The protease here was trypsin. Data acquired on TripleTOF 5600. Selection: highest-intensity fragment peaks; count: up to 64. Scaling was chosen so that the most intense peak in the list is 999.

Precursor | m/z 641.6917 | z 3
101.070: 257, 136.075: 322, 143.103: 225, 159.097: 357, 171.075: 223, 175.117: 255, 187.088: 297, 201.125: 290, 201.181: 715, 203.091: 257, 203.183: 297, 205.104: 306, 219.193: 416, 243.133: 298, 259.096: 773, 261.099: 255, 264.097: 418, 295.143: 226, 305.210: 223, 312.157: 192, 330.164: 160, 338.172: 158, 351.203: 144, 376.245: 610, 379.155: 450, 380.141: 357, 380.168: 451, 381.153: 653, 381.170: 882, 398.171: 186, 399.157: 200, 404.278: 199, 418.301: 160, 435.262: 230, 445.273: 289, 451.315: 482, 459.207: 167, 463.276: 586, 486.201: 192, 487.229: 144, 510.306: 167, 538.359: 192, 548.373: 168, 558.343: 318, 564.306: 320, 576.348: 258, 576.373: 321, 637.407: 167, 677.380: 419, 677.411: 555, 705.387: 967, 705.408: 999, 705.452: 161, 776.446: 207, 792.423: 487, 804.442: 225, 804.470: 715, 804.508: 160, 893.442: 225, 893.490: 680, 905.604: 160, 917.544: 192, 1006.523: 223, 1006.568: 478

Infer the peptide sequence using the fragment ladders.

The neutral mass of the precursor (m/z 641.6917, 3+) is 1922.053 Da.

For the y series, read from the C-terminus and start from water plus a proton (19.018):
y1 175.117: +156.099 = R
y3 435.262: +260.145 = a mass that would fit F + L/I
y4 564.306: +129.044 = E
y6 792.423: +228.117 = a mass that would fit D + L/I, or E + V
y7 893.490: +101.067 = T
y8 1006.568: +113.078 = L/I
Step from the last y ion to MH+: 916.49 = an unassigned stretch

b ladder, read from the N-terminal end, beginning with a proton (1.007):
b1 376.245: +375.238 = A with the terminal +304.21
b2 463.276: +87.031 = S
b3 576.373: +113.097 = L/I
b4 705.408: +129.035 = E
b5 804.470: +99.062 = V
b6 917.544: +113.074 = L/I

These singly charged ions give only part of the sequence: [+304.2054]-ASLEVLLT[228.117]E[260.145]R. L = Leu or Ile.

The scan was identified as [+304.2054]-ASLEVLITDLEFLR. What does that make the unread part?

- DL: calculated 228.111, observed 228.117
- FL: calculated 260.152, observed 260.145
Peptide mass: 1922.103 Da (calculated).

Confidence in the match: near certain, 99%
Labelled peaks:
705.408	b4
804.470	b5
893.490	y7
376.245	b1
463.276	b2
677.411	y5
792.423	y6
1006.568	y8
576.373	b3
564.306	y4
558.343	b3-H2O
445.273	b2-H2O
175.117	y1
435.262	y3
305.210	cleaved tag
312.157	int(SLE-H2O)
917.544	b6
548.373	a3
459.207	int(TDLE)
330.164	int(SLE)